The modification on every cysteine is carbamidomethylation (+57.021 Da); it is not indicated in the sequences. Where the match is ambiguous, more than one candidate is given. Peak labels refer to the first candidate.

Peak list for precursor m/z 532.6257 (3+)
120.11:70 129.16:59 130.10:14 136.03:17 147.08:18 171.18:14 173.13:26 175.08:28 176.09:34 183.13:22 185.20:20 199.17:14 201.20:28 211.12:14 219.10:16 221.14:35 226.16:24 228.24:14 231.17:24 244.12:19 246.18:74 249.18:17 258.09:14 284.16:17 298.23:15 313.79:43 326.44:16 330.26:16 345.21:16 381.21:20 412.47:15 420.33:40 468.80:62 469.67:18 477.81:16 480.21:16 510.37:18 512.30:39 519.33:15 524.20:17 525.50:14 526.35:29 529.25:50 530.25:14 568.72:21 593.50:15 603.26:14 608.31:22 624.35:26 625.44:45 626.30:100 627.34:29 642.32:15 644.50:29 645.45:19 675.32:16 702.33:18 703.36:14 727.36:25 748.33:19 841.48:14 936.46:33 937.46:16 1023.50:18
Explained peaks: 129.16 y(1)-H2O+ | 147.08 y(1)+ | 173.13 b(3)++ | 226.16 b(2)-H2O+ | 244.12 b(2)+ | 246.18 y(2)+ | 313.79 y(6)++ | 345.21 b(3)+ | 477.81 y(9)++ | 512.30 y(10)-H2O++ or y(5)-NH3+ | 529.25 y(5)+ | 530.25 y(5)+ M+1 | 608.31 y(6)-H2O+ | 624.35 b(6)-H2O+ | 626.30 y(6)+ | 627.34 y(6)+ M+1 | 642.32 b(6)+ | 727.36 y(7)+ | 841.48 y(8)+
Best candidate: DKTPLSLNTPPGEVK (0.99)
Modified residues: none; Elemental formula: C70H118N18O24; Theoretical neutral mass: 1594.8566 Da; Error: -0.9 ppm; Matched intensity: 39%; Source protein: Phytase AppA (appA, P07102); Residues: 384-398; Organism: Escherichia coli; Observed mass: 1594.855 Da

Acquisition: Sample species: Escherichia coli. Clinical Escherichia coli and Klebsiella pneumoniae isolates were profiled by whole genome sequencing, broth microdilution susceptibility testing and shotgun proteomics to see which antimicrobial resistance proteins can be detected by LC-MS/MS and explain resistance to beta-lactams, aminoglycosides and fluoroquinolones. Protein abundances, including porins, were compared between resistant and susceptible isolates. The sample: material: cell pellet; medium: Mueller-Hinton II broth; time: overnight culture. The sample was digested using trypsin. The measurements used Orbitrap Fusion Lumos as the mass spectrometer and HCD for fragmentation. Expect fragment mass errors of up to 0.5 m/z.